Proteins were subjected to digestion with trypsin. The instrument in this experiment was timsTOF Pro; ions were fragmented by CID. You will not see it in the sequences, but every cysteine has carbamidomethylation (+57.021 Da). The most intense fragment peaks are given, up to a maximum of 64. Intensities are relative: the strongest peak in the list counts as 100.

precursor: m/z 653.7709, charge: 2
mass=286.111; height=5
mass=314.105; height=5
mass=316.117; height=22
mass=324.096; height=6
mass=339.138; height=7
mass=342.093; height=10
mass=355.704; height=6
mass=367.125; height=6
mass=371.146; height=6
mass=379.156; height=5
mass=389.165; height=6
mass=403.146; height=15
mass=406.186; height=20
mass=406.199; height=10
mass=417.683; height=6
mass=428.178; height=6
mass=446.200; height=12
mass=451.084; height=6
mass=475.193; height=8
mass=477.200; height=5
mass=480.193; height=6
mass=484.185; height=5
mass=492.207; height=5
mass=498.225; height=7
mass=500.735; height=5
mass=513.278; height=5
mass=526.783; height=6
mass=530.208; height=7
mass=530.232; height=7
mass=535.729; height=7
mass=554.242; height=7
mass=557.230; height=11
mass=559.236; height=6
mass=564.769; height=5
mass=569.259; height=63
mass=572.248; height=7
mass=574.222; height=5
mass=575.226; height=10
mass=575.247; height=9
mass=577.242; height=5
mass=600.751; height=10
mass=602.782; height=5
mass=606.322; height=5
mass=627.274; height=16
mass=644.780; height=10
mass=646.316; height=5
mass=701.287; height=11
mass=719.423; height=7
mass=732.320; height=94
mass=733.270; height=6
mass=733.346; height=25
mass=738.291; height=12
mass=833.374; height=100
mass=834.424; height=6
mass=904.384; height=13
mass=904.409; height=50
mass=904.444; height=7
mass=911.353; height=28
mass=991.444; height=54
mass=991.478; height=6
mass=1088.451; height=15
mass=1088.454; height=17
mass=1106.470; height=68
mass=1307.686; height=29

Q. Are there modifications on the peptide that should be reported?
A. Yes. Reportable: deamidation on Q2.

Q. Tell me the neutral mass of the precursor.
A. Taking the proton mass 1.00728 off the m/z and then multiplying by 2 gives 1305.527 Da.

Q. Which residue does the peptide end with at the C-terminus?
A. R = arginine.

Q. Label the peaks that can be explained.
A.
ion	m/z
y3 +CAR	406.19
y4 +Y	569.26
y5 +Y	732.32
y6 +T	833.37
y7 +A	904.41
y8 +S	991.44
y9 +D	1106.47
b3 +AQ(+0.98)D	316.12
b4 +S	403.15
b6 +AT	575.23
b7 +Y	738.29
y3-NH3	389.17
y9-H2O	1088.45
b6-H2O	557.23
p-H2O^2	644.78

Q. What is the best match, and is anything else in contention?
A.
  AQ(+0.98)DSATYYCAR, 0.95

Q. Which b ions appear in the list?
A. b3, b4, b6 and b7.